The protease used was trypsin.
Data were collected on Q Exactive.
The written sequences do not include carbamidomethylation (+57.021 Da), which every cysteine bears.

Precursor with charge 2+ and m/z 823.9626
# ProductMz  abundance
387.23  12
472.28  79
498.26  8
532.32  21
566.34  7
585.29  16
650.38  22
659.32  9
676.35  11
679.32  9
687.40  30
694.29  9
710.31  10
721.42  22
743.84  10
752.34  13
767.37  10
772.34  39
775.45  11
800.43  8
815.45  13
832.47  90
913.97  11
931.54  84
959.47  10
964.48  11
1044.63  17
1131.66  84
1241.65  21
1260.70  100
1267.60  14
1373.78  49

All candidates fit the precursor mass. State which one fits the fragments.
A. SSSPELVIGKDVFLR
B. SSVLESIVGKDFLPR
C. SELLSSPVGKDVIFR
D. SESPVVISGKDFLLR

The answer is B. b and y ions matched: 0 for A, 12 for B, 0 for C and 0 for D.

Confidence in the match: secure
Marked peaks: 387.23 [b4], 498.26 [b5-H2O], 532.32 [y4], 566.34 [y10 2+], 585.29 [b6-H2O], 687.40 [y12 2+], 775.45 [y6], 815.45 [b8], 832.47 [y7], 931.54 [y8], 1044.63 [y9], 1131.66 [y10], 1260.70 [y11], 1373.78 [y12]